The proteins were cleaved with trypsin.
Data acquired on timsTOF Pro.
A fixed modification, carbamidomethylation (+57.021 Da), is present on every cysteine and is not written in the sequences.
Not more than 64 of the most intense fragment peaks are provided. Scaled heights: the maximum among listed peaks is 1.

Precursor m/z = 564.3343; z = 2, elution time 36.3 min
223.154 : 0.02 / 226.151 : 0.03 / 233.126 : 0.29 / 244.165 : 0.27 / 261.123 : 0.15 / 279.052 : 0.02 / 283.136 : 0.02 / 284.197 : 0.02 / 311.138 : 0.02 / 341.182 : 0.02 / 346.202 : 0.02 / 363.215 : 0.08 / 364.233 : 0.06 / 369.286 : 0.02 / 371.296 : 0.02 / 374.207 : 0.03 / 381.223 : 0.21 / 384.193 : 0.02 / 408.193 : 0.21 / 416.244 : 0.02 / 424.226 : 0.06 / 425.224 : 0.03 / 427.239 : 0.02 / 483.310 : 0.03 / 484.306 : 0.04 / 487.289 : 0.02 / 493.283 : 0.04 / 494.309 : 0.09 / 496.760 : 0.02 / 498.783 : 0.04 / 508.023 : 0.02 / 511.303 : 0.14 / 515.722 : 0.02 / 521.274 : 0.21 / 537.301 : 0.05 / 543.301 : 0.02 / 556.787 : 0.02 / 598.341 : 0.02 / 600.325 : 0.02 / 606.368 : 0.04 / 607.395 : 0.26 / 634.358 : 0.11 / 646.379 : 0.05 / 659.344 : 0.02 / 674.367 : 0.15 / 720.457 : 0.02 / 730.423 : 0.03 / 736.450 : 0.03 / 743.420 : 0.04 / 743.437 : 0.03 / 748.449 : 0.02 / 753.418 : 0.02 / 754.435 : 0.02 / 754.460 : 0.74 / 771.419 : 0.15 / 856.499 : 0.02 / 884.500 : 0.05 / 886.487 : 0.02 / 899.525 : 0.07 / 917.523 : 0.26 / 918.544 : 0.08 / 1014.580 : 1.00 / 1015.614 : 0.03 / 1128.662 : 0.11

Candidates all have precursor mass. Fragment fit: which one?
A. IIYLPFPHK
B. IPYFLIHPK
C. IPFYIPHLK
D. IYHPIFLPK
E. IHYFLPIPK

B, sequence IPYFLIHPK.

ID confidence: confident, 99%
Peak labels:
| m/z | ion |
|---|---|
| 233.126 | PY-CO internal |
| 244.165 | y2 |
| 261.123 | PY internal |
| 311.138 | YF internal |
| 363.215 | y3-H2O |
| 364.233 | LIH internal |
| 374.207 | b3 |
| 381.223 | y3 |
| 408.193 | PYF internal |
| 493.283 | a4 |
| 494.309 | y4 |
| 511.303 | FLIH internal |
| 521.274 | b4 |
| 606.368 | a5 |
| 607.395 | y5 |
| 634.358 | b5 |
| 754.460 | y6 |
| 771.419 | PYFLIH internal |
| 884.500 | b7 |
| 917.523 | y7 |
| 1014.580 | y8 |